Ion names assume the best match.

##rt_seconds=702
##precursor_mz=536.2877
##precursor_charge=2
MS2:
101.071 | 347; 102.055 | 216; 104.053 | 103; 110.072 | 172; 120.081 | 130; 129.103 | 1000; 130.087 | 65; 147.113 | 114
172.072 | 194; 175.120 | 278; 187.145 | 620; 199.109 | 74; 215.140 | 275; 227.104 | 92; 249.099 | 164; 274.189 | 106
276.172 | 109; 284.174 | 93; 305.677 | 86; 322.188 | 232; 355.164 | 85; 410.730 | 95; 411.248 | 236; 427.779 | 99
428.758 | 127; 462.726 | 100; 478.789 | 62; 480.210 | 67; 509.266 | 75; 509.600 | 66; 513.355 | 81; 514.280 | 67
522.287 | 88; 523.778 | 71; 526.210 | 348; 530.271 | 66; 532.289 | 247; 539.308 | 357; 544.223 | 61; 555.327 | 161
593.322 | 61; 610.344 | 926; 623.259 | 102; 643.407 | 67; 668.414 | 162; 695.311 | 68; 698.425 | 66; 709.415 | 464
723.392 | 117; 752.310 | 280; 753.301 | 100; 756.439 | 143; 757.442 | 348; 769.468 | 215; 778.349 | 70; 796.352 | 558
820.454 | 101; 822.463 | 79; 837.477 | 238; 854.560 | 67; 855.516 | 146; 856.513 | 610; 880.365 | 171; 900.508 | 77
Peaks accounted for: 147.113 [y1], 284.174 [y2], 555.327 [y5], 668.414 [y6], 769.468 [y7], 900.508 [y8], 172.072 [b2], 129.103 [y1-H2O], 130.087 [y1-NH3], 104.053 [Imm-M], 110.072 [Imm-H]
Assignment: GNMTLTGIHK 90%
Modified residues: none | Elemental formula: C45H78N14O14S | Calculated monoisotopic mass: 1070.5543 Da | Precursor mass error: +6.1 ppm | Matched intensity: 19% | Cleavages seen: 6 of 9 | Observed mass: 1070.561 Da | Residues the ladder does not order: G1-N2, T6-I8

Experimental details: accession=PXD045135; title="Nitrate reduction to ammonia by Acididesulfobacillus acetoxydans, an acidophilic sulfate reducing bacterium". Organism(s): Acididesulfobacillus acetoxydans. Sample conditions: strain: DSM 29876; material: cells; medium: anoxic basal medium with glycerol and yeast extract; time: mid-exponential phase; treatment: nitrate as electron acceptor (20 mM nitrate). The enzyme used for digestion was trypsin. Spectra were acquired by HCD fragmentation; the instrument was Orbitrap Exploris 480.